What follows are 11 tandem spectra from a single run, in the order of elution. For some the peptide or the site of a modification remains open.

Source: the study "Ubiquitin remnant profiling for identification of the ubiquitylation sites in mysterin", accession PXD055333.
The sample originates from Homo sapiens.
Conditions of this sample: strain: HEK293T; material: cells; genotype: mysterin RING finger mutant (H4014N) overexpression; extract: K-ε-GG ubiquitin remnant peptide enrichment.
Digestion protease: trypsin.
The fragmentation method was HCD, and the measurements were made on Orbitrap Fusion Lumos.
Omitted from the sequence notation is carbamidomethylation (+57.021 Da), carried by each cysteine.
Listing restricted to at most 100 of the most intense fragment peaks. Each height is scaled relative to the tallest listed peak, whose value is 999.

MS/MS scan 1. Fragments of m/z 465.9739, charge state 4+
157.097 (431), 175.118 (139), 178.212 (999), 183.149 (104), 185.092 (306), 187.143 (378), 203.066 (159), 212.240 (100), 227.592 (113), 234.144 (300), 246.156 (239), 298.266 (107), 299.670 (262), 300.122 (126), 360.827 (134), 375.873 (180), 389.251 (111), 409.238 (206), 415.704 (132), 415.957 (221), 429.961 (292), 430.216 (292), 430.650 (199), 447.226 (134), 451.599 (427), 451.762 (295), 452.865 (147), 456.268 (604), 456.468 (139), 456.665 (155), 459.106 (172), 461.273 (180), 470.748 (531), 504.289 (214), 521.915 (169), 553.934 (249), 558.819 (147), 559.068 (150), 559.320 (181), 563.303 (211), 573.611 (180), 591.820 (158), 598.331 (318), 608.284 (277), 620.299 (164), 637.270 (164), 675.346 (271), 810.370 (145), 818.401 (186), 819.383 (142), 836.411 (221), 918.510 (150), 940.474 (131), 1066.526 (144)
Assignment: SPSDEYK(+114.04)DNLHQVSK [0.90]
Fragment ions: 157.097 (a2); 185.092 (b2); 234.144 (y2); 299.670 (y5²⁺); 300.122 (internal PSD); 461.273 (y4); 470.748 (y8²⁺); 591.820 (y9²⁺); 598.331 (y5); 940.474 (y8)

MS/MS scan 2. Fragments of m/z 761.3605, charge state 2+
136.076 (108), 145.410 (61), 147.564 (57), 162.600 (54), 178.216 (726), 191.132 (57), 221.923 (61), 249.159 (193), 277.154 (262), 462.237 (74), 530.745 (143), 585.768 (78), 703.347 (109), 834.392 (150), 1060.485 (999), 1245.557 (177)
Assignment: YLGQPEMGDK(+114.04)NR [0.90]
Fragment ions: 136.076 (Y immonium); 249.159 (a2); 277.154 (b2); 462.237 (b4); 530.745 (y8²⁺); 585.768 (y9-H2O²⁺); 703.347 (y5); 834.392 (y6); 1060.485 (y8); 1245.557 (y10)

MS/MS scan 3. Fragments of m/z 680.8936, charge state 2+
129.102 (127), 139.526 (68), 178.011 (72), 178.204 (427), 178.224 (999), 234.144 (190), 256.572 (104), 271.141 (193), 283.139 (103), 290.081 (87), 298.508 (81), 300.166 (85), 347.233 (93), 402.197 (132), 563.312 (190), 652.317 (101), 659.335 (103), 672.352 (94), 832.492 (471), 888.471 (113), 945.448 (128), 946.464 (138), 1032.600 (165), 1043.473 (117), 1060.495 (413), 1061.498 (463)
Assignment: LSQSLGLVSK(+114.04)SK [0.90]
Fragment ions: 129.102 (y1-H2O); 234.144 (y2); 563.312 (y4); 832.492 (y7); 1032.600 (y9)

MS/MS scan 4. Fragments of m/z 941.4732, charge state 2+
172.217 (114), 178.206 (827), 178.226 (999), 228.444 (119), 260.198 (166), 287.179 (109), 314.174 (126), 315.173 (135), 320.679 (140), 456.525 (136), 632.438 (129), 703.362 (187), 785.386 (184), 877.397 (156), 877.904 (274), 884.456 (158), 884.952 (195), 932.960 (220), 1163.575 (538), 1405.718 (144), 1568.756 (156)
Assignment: LAEYK(+114.04)CNTNTAIELK [0.90]
Fragment ions: 260.198 (y2); 314.174 (b3); 703.362 (y11²⁺); 932.960 (prec-NH3²⁺); 1163.575 (y10); 1405.718 (y11)

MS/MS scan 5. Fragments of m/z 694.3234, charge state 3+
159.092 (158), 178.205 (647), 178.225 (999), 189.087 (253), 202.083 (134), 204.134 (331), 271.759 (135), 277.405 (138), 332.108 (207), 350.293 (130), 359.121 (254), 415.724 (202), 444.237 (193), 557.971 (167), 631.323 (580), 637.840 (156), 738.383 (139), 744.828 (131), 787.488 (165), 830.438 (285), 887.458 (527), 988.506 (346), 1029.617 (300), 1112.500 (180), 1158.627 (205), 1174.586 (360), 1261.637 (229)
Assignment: SEDFQNSVWTGPADK(+114.04)ASK [0.60] or SEDFQNSVWTGPADKASK(+114.04) [0.30]
Fragment ions for the first candidate: 159.092 (W immonium); 189.087 (a2); 332.108 (b3); 415.724 (y7²⁺); 444.237 (y8²⁺); 830.438 (y7); 887.458 (y8); 988.506 (y9); 1174.586 (y10)

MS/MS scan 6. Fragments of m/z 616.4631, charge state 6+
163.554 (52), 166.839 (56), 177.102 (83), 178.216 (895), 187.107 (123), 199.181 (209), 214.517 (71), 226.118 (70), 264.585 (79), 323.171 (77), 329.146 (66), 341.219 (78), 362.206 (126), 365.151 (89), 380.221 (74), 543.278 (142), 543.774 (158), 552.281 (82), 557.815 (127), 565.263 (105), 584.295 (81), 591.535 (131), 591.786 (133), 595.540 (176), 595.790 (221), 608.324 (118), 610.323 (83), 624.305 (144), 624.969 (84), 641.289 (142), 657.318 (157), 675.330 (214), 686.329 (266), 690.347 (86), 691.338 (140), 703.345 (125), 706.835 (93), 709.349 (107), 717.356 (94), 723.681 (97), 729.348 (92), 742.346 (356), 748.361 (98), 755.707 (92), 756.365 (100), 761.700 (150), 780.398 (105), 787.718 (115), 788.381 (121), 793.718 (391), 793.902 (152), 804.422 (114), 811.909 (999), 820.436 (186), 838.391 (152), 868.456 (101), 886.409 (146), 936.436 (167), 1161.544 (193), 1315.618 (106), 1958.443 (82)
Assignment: GPPPEYPFK(+114.04)GMPPQSVVCKPQEPGHFYSEHR [0.90]
Fragment ions: 323.171 (internal PPQ); 565.263 (y9²⁺); 624.305 (y15³⁺); 641.289 (b6); 657.318 (y16³⁺); 675.330 (internal PFK(+114.04)GM); 686.329 (y17³⁺); 706.835 (b12²⁺); 742.346 (y12²⁺); 793.718 (y20³⁺); 838.391 (y6); 886.409 (y14²⁺); 1315.618 (b11)

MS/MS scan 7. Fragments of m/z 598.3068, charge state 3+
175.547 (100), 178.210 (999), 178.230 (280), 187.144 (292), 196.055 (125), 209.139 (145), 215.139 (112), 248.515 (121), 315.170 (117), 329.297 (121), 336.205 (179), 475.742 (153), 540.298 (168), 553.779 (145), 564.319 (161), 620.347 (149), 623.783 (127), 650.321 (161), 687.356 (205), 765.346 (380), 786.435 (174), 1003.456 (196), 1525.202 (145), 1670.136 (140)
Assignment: HVVFGFVK(+114.04)DGMDTVK [0.90]
Fragment ions: 209.139 (a2); 336.205 (b3); 540.298 (b5); 553.779 (y9²⁺); 650.321 (y6); 687.356 (b6); 765.346 (y7); 786.435 (b7)

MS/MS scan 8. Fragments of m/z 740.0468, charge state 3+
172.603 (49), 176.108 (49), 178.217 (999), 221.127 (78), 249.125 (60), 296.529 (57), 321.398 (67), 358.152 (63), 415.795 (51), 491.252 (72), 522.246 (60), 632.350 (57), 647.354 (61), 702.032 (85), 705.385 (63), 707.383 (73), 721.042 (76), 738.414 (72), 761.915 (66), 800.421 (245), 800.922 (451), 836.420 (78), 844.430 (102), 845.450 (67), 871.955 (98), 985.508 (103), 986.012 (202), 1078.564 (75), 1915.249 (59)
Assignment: FTDLDLQHVAK(+114.04)ETGGFVAR [0.60]
Fragment ions: 221.127 (a2); 249.125 (b2); 707.383 (y7); 836.420 (y8); 985.508 (y17²⁺); 986.012 (y17²⁺ 13C); 1078.564 (y9)

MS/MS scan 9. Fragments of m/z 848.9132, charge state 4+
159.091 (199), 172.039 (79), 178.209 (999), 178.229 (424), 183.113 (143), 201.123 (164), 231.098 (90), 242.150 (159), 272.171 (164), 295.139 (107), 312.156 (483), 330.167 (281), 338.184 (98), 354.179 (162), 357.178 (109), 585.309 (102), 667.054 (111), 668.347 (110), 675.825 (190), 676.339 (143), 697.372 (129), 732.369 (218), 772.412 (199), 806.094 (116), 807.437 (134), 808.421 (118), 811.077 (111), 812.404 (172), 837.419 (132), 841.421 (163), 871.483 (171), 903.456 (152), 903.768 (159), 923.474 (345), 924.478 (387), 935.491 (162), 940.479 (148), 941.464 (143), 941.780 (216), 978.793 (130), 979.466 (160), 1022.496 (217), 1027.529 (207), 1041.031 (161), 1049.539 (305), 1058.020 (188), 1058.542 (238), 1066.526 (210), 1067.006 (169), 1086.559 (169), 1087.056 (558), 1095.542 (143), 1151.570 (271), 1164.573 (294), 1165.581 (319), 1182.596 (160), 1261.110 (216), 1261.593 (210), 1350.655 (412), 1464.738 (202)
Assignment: VTEIQDWSASSPHSAAYVLWDNGAK(+114.04)NLYR [0.90]
Fragment ions: 159.091 (W immonium); 183.113 (b2-H2O); 201.123 (b2); 312.156 (b3-H2O); 330.167 (b3); 338.184 (y2); 357.178 (internal IQD); 675.825 (y10²⁺); 732.369 (y11²⁺); 807.437 (y5); 935.491 (y7); 941.464 (y24³⁺); 1049.539 (y8); 1164.573 (y9); 1165.581 (y9 13C); 1261.110 (y22²⁺); 1350.655 (y10)

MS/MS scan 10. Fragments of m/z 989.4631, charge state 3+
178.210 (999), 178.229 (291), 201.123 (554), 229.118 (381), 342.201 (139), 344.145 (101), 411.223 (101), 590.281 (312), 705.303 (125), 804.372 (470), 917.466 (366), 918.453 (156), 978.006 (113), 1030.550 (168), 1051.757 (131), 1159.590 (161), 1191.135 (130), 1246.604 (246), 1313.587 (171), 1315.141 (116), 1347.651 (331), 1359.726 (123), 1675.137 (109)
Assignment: DLLSNEDAADDAFK(+114.04)TSELIVDGQEEK [0.90]
Fragment ions: 201.123 (a2); 229.118 (b2); 342.201 (b3); 344.145 (y6-H2O²⁺); 411.223 (b4-H2O); 590.281 (y5); 705.303 (y6); 804.372 (y7); 917.466 (y8); 1030.550 (y9); 1159.590 (y10); 1246.604 (y11); 1347.651 (y12)

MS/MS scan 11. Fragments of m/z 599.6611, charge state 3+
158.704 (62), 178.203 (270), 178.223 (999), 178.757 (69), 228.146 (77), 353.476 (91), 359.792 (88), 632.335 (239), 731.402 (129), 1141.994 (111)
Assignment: (-17.03)-QLMGQVLAK(+114.04)VTENLR [0.60]
Fragment ions: 632.335 (y5); 731.402 (y6)